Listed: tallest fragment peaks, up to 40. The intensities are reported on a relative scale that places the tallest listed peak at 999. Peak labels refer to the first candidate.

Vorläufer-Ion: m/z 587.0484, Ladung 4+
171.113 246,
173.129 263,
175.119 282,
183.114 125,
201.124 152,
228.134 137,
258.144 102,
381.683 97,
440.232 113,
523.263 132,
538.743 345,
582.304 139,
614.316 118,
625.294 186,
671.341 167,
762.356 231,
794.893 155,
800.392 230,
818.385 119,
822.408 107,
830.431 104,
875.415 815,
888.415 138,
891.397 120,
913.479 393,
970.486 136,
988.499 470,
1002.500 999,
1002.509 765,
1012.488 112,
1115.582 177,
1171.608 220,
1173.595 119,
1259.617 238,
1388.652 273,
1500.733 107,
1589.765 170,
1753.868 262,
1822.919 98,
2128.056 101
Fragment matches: 175.119 y1, 523.263 y4, 822.408 y7, 582.304 y10^2+, 228.134 b2, 1822.919 b17, 1002.500 b10-17
Best hit: LNATPH(cam)GASLYLPMEGLNAYR (very weak, 15%); or LNATPHGASLYLPM(cam)EGLNAYR (very weak, 10%); or (cam)-LNATPHGASLYLPMEGLNAYR (very weak, 5%)
Neutral mass: 2344.164 Da

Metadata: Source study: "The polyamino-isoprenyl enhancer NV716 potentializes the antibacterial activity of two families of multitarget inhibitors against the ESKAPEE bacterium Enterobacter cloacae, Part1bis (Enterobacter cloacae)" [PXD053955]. Derived from Enterobacter cloacae. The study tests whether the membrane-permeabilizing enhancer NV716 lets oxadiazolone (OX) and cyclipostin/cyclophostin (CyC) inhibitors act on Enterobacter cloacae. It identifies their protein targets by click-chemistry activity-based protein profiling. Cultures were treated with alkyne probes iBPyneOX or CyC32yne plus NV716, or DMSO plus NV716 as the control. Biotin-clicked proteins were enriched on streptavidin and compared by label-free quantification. Recorded for this sample: strain: ATCC 23355; material: cell lysate; extract: streptavidin enrichment of click-labelled proteins. The digestion used trypsin. The instrument was Q Exactive Plus. Peaks come from MaxQuant's processed lists, in which most multiply charged fragments are given as 1+.